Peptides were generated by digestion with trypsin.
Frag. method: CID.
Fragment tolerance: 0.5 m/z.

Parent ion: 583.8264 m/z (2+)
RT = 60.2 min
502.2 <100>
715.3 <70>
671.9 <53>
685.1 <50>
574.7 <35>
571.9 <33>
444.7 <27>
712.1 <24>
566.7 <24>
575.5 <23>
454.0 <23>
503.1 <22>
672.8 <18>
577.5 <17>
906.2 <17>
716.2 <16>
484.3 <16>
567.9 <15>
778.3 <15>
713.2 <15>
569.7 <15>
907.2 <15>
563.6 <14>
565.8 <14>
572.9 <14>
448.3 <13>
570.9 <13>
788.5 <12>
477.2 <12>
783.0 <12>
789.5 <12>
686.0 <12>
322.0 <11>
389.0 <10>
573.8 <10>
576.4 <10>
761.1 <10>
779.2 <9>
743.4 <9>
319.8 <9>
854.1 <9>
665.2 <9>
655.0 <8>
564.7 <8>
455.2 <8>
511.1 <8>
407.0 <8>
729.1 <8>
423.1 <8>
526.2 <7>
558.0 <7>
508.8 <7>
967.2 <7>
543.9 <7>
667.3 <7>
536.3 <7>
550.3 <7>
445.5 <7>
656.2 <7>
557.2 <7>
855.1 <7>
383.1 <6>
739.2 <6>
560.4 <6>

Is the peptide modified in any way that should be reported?
No modification to report.

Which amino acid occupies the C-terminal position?
K = lysine.

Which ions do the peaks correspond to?
y3 at 423.1; y4 at 536.3; y5 at 665.2; y6 at 778.3; y7 at 906.2; b3 at 389.0; y8^2 or b4 at 502.2; prec-H2O^2 at 574.7; y6 isotope at 779.2

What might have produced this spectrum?
YPQIELYLK (prob. 95%)